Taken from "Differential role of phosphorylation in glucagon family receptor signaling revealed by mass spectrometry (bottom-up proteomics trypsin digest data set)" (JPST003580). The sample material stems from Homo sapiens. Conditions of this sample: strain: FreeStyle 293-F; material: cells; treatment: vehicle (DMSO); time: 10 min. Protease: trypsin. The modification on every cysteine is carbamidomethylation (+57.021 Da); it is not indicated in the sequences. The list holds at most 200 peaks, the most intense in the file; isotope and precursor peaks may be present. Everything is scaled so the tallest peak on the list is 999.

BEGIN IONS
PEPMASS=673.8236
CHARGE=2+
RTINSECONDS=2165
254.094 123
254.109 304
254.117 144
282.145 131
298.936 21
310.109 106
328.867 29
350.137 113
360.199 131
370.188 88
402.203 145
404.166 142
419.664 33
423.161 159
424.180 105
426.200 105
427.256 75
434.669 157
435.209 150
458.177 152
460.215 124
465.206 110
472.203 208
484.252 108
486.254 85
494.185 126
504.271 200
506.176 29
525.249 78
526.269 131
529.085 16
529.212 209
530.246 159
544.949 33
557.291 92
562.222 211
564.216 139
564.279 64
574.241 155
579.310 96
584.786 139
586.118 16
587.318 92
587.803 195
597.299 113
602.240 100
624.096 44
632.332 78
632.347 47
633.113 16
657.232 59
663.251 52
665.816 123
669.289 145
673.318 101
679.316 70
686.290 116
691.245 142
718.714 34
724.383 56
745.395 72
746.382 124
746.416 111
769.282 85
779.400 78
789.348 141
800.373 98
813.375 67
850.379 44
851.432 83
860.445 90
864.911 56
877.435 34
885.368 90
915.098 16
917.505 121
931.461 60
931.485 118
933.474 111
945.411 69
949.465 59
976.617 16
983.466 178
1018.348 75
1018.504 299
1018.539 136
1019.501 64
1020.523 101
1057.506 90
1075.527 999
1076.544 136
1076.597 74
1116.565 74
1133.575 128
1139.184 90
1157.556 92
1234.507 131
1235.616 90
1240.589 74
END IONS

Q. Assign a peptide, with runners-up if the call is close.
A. GDVGSADIQDLEK
Confidence: 0.99
Competing matches: -

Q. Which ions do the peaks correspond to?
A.
- 504.271: y4
- 632.332: y5
- 745.395: y6
- 860.445: y7
- 931.485: y8
- 1018.504: y9
- 1075.527: y10
- 587.803: y11^2
- 602.240: b7
- 486.254: y4-H2O
- 1057.506: y10-H2O
- 1157.556: y11-NH3
- 254.117: b3-H2O
- 472.203: internal DIQD
- 1019.501: y9 M+1